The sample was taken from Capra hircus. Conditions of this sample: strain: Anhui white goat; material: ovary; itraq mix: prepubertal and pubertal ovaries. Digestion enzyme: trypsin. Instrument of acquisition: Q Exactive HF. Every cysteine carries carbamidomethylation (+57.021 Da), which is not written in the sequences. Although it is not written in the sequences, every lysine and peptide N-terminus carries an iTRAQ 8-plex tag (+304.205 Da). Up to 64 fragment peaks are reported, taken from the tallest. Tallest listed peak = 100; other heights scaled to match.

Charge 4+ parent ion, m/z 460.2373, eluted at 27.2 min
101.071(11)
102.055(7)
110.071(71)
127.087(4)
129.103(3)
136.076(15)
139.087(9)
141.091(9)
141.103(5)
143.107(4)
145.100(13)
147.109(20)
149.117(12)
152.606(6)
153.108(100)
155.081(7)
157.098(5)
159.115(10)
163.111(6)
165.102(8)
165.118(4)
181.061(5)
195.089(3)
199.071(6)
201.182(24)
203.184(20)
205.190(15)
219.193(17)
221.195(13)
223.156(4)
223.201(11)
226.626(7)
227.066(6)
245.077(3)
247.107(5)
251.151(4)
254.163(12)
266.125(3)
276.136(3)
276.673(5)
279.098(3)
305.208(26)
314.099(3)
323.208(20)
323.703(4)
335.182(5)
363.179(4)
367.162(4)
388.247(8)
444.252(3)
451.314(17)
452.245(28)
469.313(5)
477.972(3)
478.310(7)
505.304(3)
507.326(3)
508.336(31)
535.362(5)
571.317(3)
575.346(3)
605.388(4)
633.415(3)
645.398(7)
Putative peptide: M(+15.99)FQYDSTHGK [very weak]
Precursor neutral mass: 1836.920 Da
Fragment assignments: 451.314 y1, 508.336 y2, 645.398 y3, 452.245 b1, 571.317 a2, 101.071 immonium Q, 110.071 immonium H, 136.076 immonium Y, 305.208 tag ion